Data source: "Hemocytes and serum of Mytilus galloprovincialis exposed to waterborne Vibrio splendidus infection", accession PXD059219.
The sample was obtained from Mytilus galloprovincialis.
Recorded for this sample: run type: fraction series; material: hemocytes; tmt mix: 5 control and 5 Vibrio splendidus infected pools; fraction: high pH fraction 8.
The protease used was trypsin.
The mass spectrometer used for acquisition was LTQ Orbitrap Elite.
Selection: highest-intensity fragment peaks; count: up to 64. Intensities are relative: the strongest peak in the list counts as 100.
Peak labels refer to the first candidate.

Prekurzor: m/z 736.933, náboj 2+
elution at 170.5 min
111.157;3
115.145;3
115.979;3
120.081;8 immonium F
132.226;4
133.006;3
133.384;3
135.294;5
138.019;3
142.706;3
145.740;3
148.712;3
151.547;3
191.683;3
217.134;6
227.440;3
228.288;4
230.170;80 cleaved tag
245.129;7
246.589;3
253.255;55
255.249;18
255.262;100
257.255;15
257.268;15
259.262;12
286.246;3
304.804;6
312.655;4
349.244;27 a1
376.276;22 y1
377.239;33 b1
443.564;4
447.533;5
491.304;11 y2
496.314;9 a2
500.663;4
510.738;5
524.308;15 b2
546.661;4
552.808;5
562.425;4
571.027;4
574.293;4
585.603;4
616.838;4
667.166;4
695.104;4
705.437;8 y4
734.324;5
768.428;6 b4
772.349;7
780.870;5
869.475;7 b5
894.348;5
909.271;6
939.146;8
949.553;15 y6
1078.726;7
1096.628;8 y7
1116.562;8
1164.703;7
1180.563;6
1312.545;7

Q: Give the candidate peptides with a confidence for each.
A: [TMT6plex]-FFPFTIDK[TMT6plex] 98%

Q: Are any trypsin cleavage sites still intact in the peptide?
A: No.